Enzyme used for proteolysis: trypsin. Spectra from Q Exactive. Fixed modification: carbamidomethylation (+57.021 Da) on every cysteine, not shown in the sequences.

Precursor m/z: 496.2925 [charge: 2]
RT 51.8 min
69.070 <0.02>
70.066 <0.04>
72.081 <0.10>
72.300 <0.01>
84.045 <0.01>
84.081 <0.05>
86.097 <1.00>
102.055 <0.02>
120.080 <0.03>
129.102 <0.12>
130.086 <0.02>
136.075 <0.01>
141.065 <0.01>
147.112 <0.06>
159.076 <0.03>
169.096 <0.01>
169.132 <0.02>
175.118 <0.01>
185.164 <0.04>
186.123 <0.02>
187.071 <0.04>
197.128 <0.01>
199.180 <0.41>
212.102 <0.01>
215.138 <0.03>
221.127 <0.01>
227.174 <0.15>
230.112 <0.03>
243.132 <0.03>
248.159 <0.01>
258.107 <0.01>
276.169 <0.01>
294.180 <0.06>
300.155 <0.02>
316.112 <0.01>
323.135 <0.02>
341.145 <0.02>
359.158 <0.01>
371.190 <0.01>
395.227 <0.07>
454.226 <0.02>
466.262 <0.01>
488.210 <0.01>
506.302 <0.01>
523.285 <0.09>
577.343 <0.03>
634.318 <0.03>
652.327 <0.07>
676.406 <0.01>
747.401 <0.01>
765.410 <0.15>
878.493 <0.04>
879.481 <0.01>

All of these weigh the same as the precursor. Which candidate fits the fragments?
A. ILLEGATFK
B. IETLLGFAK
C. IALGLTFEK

Choice A, ILLEGATFK. b and y ions matched to peaks: 9 for A, 3 for B and 2 for C.

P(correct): 0.99
Interpreted peaks: immonium E-H2O = 84.045 | immonium K-NH3 = 84.081 | immonium L/I = 86.097 | immonium E = 102.055 | immonium F = 120.080 | y1-H2O = 129.102 | y1-NH3 = 130.086 | y1 = 147.112 | internal EG-CO = 159.076 | internal EG = 187.071 | a2 = 199.180 | internal GAT-H2O = 212.102 | internal LE-CO = 215.138 | b2 = 227.174 | internal GAT = 230.112 | internal LE = 243.132 | internal EGA = 258.107 | y2-H2O = 276.169 | y2 = 294.180 | internal LEG = 300.155 | internal LEGA = 371.190 | y3 = 395.227 | y4 = 466.262 | y5 = 523.285 | y6-H2O = 634.318 | y6 = 652.327 | y7-H2O = 747.401 | y7 = 765.410 | y8 = 878.493